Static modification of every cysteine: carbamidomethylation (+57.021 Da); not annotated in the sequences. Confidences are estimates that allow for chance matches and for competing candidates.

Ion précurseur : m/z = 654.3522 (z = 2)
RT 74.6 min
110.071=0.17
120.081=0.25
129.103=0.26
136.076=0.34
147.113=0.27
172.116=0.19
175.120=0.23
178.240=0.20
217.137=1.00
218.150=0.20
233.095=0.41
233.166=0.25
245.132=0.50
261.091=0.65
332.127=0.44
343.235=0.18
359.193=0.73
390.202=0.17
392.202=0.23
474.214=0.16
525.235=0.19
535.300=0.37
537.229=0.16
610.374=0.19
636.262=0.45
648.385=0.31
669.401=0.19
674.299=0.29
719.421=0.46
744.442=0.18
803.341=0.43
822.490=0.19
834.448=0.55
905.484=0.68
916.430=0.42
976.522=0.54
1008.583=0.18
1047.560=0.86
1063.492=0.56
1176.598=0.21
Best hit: LGTYETVAALNR
Est. probability: 0.55
Observed mass: 1306.690 Da
Identified fragments: imm(Y) 136.076; y1 175.120; y7 744.442; y11-H2O 1176.598

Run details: The sample derives from Moorella thermoacetica ATCC 39073. Experimental condition: strain: ATCC 39073. Proteolytic enzyme: trypsin. Setup: Orbitrap Fusion Lumos, HCD.